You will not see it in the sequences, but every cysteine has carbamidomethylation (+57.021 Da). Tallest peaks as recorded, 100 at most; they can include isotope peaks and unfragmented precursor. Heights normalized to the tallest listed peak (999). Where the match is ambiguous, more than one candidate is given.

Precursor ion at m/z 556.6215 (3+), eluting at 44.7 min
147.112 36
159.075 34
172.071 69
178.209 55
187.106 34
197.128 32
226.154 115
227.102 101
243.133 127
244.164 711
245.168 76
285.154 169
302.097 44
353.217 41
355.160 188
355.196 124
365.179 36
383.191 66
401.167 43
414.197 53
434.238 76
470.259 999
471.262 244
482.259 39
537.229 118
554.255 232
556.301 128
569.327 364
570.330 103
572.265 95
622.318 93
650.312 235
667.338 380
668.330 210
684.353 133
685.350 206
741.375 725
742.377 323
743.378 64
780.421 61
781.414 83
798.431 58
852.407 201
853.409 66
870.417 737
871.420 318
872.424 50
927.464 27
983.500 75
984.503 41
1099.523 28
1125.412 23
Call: NGLEGTLIEGDVPEPK
P(correct): 0.99
Theoretical neutral mass: 1666.8414 Da
Backbone bonds with an ion: 13 of 15
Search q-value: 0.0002
Organism: Mycolicibacterium smegmatis
Observed mass: 1666.843 Da
Matched peaks: 147.112: y(1) | 159.075: internal GT | 172.071: b(2) | 187.106: y(3)++ | 197.128: internal VP | 226.154: y(2)-H2O | 227.102: internal PE | 243.133: internal LE | 244.164: y(2) | 245.168: y(2) M+1 | 285.154: b(3) | 302.097: internal EGD | 355.196: y(3)-H2O | 401.167: internal EGDV | 414.197: b(4) | 470.259: y(4) | 471.262: y(4) M+1 | 554.255: b(6)-H2O | 569.327: y(5) | 570.330: y(5) M+1 | 572.265: b(6) | 667.338: b(7)-H2O | 684.353: y(6) | 685.350: b(7) | 741.375: y(7) | 742.377: y(7) M+1 | 743.378: y(7) M+2 | 780.421: b(8)-H2O | 798.431: b(8) | 852.407: y(8)-H2O | 853.409: y(8)-H2O M+1 | 870.417: y(8) | 871.420: y(8) M+1 | 872.424: y(8) M+2 | 983.500: y(9) | 984.503: y(9) M+1 | 1099.523: b(11)

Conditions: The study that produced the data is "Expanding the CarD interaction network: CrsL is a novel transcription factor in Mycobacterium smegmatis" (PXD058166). Biological source: Mycolicibacterium smegmatis. Conditions of this sample: material: cells; genotype: CarD-FLAG; treatment: anhydrotetracycline induction; dose: 1 ng/mL anhydrotetracycline; time: exponential phase (6 h); medium: Middlebrook 7H9 with 0.2% glycerol and 0.05% Tween 80; extract: anti-FLAG immunoprecipitation eluate. Digest: trypsin. Recorded with HCD fragmentation (instrument: Orbitrap Fusion Lumos).